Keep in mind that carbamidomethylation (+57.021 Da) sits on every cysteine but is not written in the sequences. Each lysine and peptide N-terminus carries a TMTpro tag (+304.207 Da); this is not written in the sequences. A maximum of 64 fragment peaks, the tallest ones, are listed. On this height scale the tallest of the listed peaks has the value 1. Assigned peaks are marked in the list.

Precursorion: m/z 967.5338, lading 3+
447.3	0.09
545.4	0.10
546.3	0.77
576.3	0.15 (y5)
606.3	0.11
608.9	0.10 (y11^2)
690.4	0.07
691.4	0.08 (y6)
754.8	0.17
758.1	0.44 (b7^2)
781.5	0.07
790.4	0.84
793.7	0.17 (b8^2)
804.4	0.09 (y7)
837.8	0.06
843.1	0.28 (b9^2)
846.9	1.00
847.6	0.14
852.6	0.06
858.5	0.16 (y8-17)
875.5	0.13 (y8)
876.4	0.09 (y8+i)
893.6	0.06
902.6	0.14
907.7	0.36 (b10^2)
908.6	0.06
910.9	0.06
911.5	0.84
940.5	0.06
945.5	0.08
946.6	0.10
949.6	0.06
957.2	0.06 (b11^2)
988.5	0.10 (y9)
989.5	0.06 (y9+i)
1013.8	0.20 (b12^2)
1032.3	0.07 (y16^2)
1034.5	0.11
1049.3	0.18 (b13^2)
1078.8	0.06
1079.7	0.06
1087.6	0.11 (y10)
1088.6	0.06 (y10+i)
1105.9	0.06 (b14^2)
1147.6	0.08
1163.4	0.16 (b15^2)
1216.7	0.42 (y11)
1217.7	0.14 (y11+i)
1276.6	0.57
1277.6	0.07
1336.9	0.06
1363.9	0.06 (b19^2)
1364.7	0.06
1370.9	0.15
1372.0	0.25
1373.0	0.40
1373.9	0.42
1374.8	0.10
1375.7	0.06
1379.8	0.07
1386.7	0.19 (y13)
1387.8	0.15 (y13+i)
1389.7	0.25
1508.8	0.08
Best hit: YQLEKEDAVEVLAIDNTSVR (0.99)
Calculated monoisotopic mass: 2899.5788 Da
Explained intensity: 34%
Organism: Homo sapiens
Neutral mass: 2899.580 Da
Stretches of unproven order: Y1-E4, K5-D7, N16-V19

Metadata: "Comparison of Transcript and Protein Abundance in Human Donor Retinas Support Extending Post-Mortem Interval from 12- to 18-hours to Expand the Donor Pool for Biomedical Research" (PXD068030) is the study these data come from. The sample was obtained from Homo sapiens. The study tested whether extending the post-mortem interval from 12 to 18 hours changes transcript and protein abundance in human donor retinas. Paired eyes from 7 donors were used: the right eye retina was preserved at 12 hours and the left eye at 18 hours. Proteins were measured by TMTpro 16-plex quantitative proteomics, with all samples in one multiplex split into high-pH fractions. The protease here was trypsin. The instrument in this experiment was Orbitrap Eclipse; ions were fragmented by CID. Fragment masses are of low resolution, good to about 0.5 m/z.